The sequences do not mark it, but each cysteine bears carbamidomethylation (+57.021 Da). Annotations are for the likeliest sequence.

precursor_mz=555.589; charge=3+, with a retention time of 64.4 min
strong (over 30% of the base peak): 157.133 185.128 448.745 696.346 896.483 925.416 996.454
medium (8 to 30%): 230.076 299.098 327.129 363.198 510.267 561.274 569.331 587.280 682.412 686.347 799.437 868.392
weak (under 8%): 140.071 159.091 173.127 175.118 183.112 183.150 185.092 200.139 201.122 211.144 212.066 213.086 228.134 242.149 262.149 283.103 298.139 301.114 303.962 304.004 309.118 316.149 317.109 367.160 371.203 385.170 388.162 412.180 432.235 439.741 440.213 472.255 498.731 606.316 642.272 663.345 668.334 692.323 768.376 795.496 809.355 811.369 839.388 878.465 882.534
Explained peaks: 175.118 is y1+ +R, 432.235 is y3+ +AW, 561.274 is y4+ +E, 692.323 is y5+ +M, 839.388 is y6+ +F, 642.272 is y11-NH3++, 159.091 is imm W
What it could be:
1. QHVGSSTEFMEAWR (90%)
Formula: C72H105N21O23S
Monoisotopic mass: 1663.7413 Da
Bonds covered: 5 of 13
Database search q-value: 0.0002
Protein: Calretinin (CALB2, Q3ZBY3)
Position in protein: 104-117
Precursor neutral mass: 1663.745 Da
Residues whose order the peaks leave open: Q1-E8, A12-W13
Probable second peptide in the scan: LAGGDWFTSR, charge 2, m/z 555.27; its peaks: 185.128 is b2+, 242.149 is b3+, 262.149 is y2+, 363.198 is y3+, 510.267 is y4+, 696.346 is y5+, 811.369 is y6+, 868.392 is y7+, 925.416 is y8+, 996.454 is y9+

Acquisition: Sample: Bos taurus. Conditions of this sample: material: hypothalamic arcuate nucleus. Digestion of the proteins employed trypsin. Peptides were fragmented with HCD and the spectra were recorded on Q Exactive HF.